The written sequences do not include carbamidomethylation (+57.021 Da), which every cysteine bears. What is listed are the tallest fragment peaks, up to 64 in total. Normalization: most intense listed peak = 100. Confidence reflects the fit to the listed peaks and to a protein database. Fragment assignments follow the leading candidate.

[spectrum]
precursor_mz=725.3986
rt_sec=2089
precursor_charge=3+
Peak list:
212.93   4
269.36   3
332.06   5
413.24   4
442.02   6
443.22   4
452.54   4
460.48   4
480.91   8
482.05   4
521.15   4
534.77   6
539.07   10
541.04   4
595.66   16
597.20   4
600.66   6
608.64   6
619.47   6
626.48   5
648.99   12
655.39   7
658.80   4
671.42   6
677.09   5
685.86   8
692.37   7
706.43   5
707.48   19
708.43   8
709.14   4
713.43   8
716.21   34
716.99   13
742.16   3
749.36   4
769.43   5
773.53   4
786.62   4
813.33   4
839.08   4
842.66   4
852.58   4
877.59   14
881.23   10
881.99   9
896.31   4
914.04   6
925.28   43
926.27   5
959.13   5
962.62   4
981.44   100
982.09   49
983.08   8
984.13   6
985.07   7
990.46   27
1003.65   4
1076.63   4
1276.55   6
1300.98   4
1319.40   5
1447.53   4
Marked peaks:
1076.63,y9
539.07,y9++
773.53,y14++
881.23,y16++
925.28,y17++
981.44,y18++
413.24,b4
706.43,y6-H2O
707.48,y6-NH3
708.43,y6-NH3 isotope
Candidate: VILSSEVGVVDVRPEDVAYK
Match confidence: 0.90
Modified residues: none | Bonds covered: 5 of 19 | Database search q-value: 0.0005 | Protein: Glutamate synthase (NADH) large subunit (C8U37_10539, A0A2T5IMV9) | Residues whose order the peaks leave open: V1-I2, S5-E6, V7-D11, V12-K20

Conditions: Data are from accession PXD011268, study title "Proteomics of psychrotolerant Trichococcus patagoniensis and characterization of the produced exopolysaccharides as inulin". The sample was taken from Trichococcus patagoniensis. Sample details: strain: DSM 18806T; material: cells; treatment: growth at 30 °C; extract: French press lysate, in-gel tryptic digest; fraction: gel slice d. Proteins were subjected to digestion with trypsin. For these measurements the instrument was LTQ Orbitrap and fragmentation was done by CID. Low-resolution MS/MS; allow 0.5 m/z on fragment masses.